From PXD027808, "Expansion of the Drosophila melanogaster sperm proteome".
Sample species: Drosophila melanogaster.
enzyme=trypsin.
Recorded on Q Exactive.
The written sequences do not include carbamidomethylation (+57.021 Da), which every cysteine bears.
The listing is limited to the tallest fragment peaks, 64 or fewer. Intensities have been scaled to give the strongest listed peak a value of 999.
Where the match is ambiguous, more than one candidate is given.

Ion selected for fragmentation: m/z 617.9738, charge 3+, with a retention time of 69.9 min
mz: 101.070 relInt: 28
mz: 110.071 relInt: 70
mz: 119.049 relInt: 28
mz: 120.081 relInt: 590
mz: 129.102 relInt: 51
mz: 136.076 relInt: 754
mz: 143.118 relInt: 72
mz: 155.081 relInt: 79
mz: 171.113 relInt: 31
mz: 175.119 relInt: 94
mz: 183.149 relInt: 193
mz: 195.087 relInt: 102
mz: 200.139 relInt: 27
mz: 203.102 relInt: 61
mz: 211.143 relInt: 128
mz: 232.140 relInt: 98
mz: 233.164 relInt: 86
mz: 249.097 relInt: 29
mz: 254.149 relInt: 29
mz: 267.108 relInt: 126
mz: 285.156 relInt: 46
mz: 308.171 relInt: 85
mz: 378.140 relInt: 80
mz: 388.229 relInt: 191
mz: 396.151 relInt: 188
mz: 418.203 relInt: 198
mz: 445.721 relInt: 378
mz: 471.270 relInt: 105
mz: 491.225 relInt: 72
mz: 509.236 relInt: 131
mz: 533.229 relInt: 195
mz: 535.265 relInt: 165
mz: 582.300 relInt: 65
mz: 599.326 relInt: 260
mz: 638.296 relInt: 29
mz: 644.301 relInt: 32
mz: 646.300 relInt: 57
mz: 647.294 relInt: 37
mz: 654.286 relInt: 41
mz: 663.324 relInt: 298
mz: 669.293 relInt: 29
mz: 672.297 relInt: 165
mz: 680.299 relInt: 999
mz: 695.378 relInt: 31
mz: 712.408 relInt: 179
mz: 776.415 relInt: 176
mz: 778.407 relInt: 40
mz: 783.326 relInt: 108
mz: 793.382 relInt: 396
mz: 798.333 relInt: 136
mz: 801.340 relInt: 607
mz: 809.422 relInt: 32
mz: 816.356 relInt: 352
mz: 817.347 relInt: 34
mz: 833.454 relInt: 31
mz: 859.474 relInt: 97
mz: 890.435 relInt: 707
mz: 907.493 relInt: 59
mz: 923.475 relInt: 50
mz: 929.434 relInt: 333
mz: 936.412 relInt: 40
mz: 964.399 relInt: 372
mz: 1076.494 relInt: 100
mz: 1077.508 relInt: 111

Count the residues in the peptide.
Length: 16 residues.

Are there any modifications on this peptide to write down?
Yes. On the peptide: oxidation on M12.

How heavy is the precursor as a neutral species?
It is 1850.900 Da, since (m/z − 1.00728) × 3 gives that value.

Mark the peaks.
  136.076 imm(Y)
  120.081 imm(F)
  816.356 b7
  929.434 b8
  663.324 y6
  599.326 y6-CH4SO
  388.229 y4
  712.408 y7-CH4SO
  776.415 y7
  535.265 y5
  798.333 b7-H2O
  471.270 y5-CH4SO
  195.087 b2
  1076.494 b9
  232.140 y2
  859.474 y8-CH4SO
  175.119 y1
  308.171 b3
  110.071 imm(H)
  646.300 y6-NH3
  923.475 y8
  669.293 b6-H2O
  101.070 imm(Q)

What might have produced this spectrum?
GHIYDTELFIQM[+15.9949]GVGR
P(correct): 99%
Not ruled out: none found
Likely interfering peptide: EHELYEYPLFDNER (3+), giving b2 267.108, b3 396.151, y3 418.203, b4 509.236, y4 533.229, b5 672.297, y5 680.299, y6 793.382, b6 801.340, y7 890.435, b7 964.399